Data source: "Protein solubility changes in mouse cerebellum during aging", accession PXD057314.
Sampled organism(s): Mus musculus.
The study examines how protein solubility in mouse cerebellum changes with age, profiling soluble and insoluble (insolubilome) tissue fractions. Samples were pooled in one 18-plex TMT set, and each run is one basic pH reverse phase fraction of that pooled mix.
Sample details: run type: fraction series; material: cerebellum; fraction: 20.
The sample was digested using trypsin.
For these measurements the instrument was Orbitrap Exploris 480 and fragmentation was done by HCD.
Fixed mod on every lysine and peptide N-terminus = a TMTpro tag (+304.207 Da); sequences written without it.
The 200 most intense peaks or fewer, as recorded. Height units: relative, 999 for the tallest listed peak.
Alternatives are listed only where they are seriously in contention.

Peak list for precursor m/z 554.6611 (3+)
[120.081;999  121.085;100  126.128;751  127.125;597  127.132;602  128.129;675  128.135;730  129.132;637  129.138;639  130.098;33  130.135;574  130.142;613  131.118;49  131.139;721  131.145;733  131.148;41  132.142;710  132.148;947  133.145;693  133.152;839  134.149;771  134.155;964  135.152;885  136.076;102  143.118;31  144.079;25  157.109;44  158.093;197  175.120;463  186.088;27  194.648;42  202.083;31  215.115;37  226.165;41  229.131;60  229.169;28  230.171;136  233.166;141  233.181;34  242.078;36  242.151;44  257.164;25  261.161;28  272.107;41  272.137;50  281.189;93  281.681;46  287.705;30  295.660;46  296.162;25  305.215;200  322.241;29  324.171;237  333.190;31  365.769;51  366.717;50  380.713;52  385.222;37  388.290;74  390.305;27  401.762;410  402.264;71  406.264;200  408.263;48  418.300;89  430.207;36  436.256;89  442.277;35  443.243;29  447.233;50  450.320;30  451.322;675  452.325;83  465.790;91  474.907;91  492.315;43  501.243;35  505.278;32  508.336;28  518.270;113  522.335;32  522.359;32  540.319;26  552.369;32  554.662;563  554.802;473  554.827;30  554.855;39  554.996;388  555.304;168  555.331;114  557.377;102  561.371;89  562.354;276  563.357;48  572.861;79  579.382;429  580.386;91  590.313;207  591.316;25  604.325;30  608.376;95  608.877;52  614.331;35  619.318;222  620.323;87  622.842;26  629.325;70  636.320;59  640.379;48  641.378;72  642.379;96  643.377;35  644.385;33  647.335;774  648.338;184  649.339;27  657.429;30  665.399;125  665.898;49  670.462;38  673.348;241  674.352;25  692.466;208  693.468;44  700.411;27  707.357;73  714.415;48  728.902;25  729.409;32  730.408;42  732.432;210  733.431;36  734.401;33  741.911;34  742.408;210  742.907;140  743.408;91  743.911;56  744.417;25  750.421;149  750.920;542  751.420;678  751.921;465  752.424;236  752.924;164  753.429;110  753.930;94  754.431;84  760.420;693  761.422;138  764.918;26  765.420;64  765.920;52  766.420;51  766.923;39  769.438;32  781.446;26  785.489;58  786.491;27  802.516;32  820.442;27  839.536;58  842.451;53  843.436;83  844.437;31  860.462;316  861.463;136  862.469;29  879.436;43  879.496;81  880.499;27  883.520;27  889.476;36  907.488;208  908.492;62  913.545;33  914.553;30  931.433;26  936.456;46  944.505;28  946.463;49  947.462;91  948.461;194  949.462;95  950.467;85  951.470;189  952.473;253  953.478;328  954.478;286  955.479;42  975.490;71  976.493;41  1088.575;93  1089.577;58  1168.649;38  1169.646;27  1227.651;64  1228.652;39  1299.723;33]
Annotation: y1 +R 175.120; y3 +SA 333.190; y4 +N 447.233; y5 +A 518.270; y6 +T 619.318; y8 +QL 860.462; y9 +D 975.490; y10 +L 1088.575; y11++ +R 622.842; b1 +L 418.300; b2++ +R 287.705; b4 +LD 802.516; b4++ 401.762; b5++ +Q 465.790; b6++ +L 522.335; b7++ +T 572.861; b8++ +A 608.376; b9++ +N 665.399; y1-H2O 157.109; y1-NH3 158.093; y2-NH3 229.131; y4-NH3 430.207; y4-H2O++ 215.115; y5-NH3 501.243; y8-H2O 842.451; y8-NH3 843.436; y11-NH3 1227.651; y11-NH3++ 614.331; b2-NH3 557.377; b3-NH3 670.462; b4-NH3 785.489; b5-NH3 913.545; a1 390.305; precursor+++ 554.662; internal-RLD 385.222; cleaved tag 305.215; reporter 126.128; reporter 127.125; reporter 127.132; reporter 128.129; reporter 128.135; reporter 129.132; reporter 129.138; reporter 130.135; reporter 130.142; reporter 131.139; reporter 131.145; reporter 131.148; reporter 132.142; reporter 132.148; reporter 133.145; reporter 133.152; reporter 134.149; reporter 134.155; reporter 135.152; b4++ M+1 402.264; b8++ M+1 608.877; y6 M+1 620.323; b9++ M+1 665.898; b4-NH3 M+1 786.491; y8-NH3 M+1 844.437; y8 M+1 861.463; y8 M+2 862.469; b5-NH3 M+1 914.553; y9 M+1 976.493; y10 M+1 1089.577; y11-NH3 M+1 1228.652
Proposed peptides:
- LRLDQLTANSAR - high
Mods: only the fixed ones | Molecular formula: C64[13C]7H125N21[15N]2O22 | Theoretical neutral mass: 1660.9545 Da | Backbone bonds with an ion: 10 of 11 | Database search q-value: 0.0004 | Protein match: Glial fibrillary acidic protein (Gfap, P03995) | Protein positions: 122-133